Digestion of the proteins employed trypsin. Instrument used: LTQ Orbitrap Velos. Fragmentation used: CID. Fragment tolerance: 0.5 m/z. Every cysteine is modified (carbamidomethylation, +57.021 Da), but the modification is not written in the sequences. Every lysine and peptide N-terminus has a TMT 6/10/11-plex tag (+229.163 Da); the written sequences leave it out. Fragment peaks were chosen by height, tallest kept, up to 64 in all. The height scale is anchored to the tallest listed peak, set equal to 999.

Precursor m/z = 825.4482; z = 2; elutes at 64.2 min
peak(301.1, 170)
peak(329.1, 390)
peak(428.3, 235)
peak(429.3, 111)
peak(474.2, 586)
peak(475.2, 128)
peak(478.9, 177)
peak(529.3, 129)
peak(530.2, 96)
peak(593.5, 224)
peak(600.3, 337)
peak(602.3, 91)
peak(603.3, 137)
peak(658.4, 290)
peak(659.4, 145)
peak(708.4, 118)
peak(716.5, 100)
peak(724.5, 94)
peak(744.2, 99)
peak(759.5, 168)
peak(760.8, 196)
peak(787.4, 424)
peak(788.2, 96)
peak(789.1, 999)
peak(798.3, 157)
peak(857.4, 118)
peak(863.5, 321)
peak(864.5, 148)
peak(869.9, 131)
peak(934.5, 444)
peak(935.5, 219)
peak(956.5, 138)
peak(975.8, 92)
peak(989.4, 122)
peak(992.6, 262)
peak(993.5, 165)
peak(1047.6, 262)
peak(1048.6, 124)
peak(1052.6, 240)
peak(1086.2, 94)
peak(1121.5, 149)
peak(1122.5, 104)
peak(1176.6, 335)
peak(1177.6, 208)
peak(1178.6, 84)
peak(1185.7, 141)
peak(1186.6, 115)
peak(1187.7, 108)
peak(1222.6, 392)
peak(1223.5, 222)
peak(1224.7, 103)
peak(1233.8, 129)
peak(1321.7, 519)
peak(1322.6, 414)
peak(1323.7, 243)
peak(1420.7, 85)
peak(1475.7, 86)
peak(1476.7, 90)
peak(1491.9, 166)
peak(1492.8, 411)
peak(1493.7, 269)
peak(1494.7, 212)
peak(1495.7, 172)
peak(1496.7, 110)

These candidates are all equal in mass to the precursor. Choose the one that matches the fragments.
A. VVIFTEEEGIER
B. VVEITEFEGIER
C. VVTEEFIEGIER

Choose C, VVTEEFIEGIER.

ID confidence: confident, 99%
Peak assignments: {"474.2": "y4", "603.3": "y5", "716.5": "y6", "863.5": "y7", "992.6": "y8", "1121.5": "y9", "1222.6": "y10", "1321.7": "y11", "329.1": "b1", "428.3": "b2", "529.3": "b3", "658.4": "b4", "787.4": "b5", "934.5": "b6", "1047.6": "b7", "1176.6": "b8", "1233.8": "b9", "1475.7": "b11", "759.5": "a5", "475.2": "y4 isotope", "659.4": "b4 isotope", "788.2": "b5 isotope", "864.5": "y7 isotope", "935.5": "b6 isotope", "993.5": "y8 isotope", "1048.6": "b7 isotope", "1122.5": "y9 isotope", "1177.6": "b8 isotope", "1223.5": "y10 isotope", "1322.6": "y11 isotope", "1476.7": "b11 isotope"}